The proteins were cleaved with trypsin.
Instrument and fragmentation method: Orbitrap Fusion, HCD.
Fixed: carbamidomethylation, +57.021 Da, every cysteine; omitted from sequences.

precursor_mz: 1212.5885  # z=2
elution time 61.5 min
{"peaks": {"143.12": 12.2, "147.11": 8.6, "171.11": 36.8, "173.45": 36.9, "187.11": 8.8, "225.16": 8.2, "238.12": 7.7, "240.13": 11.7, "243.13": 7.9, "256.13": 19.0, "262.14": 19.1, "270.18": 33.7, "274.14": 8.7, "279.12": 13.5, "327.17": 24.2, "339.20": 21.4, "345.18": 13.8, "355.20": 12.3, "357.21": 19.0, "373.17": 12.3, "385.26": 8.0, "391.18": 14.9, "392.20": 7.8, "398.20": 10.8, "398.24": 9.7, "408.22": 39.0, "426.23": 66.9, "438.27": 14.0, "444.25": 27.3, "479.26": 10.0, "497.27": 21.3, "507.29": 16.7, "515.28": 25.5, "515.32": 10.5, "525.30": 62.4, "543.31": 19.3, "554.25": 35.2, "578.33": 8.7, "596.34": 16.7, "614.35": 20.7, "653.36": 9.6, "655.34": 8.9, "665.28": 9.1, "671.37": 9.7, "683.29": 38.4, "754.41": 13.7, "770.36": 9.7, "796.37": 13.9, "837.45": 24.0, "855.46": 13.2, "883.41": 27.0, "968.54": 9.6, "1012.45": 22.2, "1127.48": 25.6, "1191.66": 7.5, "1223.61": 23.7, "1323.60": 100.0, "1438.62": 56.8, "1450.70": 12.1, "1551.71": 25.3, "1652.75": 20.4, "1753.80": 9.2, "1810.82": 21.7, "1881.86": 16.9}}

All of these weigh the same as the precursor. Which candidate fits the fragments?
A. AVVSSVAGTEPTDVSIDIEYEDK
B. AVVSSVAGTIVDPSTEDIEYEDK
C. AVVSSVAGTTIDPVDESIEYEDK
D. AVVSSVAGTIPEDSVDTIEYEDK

C, namely AVVSSVAGTTIDPVDESIEYEDK. The number of matched b and y ions is 17 for A, 17 for B, 23 for C and 18 for D.

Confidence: 99%
Annotated peaks:
143.12: a2
147.11: y1
171.11: b2
187.11: int. VS
243.13: int. IE
256.13: int. VSS-H2O
262.14: y2
270.18: b3
274.14: int. VSS
339.20: b4-H2O
345.18: int. SSVA
357.21: b4
373.17: y3-H2O
391.18: y3
426.23: b5-H2O
444.25: b5
515.32: a6
525.30: b6-H2O
543.31: b6
554.25: y4
596.34: b7-H2O
614.35: b7
653.36: b8-H2O
665.28: y5-H2O
671.37: b8
683.29: y5
754.41: b9-H2O
796.37: y6
855.46: b10-H2O
883.41: y7
968.54: b11-H2O
1012.45: y8
1127.48: y9
1323.60: y11
1438.62: y12
1551.71: y13
1652.75: y14
1753.80: y15
1810.82: y16
1881.86: y17